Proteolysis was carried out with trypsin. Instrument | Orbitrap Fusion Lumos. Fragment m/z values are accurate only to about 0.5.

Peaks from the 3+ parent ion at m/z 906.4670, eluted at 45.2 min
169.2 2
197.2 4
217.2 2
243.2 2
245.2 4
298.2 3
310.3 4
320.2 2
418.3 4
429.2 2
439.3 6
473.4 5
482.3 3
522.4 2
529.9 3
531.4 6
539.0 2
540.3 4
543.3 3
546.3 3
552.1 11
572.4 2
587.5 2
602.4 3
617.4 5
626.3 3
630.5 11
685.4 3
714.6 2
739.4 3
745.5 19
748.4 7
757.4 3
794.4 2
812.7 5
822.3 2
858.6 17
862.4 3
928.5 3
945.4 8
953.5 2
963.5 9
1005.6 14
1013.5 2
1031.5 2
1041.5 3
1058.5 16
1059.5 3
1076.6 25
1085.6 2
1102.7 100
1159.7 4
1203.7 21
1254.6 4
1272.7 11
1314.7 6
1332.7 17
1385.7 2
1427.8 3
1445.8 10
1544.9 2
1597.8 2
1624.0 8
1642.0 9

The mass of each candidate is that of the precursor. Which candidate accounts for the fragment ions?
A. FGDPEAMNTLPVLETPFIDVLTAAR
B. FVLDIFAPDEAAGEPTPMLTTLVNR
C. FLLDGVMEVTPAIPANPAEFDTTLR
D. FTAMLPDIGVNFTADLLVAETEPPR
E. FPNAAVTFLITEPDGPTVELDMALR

Candidate A.

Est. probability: 99%
Ion assignments:
418.3: y4
531.4: y5
630.5: y6
745.5: y7
858.6: y8
1005.6: y9
1102.7: y10
552.1: y10++
1203.7: y11
602.4: y11++
1332.7: y12
1445.8: y13
1544.9: y14
1642.0: y15
928.5: y17++
320.2: b3
546.3: b5
617.4: b6
748.4: b7
862.4: b8
963.5: b9
1076.6: b10
1272.7: b12
1385.7: b13
1314.7: y12-H2O
1427.8: y13-H2O
714.6: y13-H2O++
1624.0: y15-H2O
945.4: b9-H2O
1058.5: b10-H2O
1254.6: b12-H2O
1597.8: b15-H2O